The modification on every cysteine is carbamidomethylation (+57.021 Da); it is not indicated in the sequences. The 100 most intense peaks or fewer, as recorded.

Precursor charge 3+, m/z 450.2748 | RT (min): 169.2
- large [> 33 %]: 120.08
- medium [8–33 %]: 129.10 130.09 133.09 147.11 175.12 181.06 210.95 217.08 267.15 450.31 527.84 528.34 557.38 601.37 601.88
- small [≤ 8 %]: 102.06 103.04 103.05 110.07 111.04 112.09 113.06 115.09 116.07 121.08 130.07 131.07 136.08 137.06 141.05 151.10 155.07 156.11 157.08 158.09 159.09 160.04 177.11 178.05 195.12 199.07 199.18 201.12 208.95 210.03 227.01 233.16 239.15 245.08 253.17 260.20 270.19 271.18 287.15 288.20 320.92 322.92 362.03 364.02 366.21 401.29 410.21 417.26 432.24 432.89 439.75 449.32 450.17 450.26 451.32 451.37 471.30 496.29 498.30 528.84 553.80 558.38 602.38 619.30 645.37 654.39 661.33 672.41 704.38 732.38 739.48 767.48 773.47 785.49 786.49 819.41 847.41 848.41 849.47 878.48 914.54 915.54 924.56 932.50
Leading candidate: FFLRIDGVLIR
ID confidence: 0.99
Lower-ranked matches: none found
PTMs: none
Theoretical neutral mass: 1347.8027 Da
Mass error: -0.1 ppm
Matched intensity: 49%
Protein's organism: Homo sapiens
Stretches of unproven order: none
Ion assignments: 112.09 imm R-NH3, 120.08 imm F, 121.08 imm F M+1, 158.09 y1-NH3, 175.12 y1, 267.15 a2, 270.19 y2-H2O, 271.18 y2-NH3, 288.20 y2, 401.29 y3, 417.26 int(FLR), 471.30 y8 2+, 498.30 int(LRID), 527.84 y9 2+, 528.34 y9 2+ M+1, 528.84 y9 2+ M+2, 557.38 y5, 558.38 y5 M+1, 601.37 y10 2+, 601.88 y10 2+ M+1, 602.38 y10 2+ M+2, 654.39 y6-H2O, 672.41 y6, 767.48 y7-H2O, 785.49 y7, 786.49 y7 M+1, 849.47 b7, 924.56 y8-NH3

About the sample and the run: Material from Homo sapiens was analysed. Digestion enzyme: trypsin. For these spectra the fragmentation method was HCD.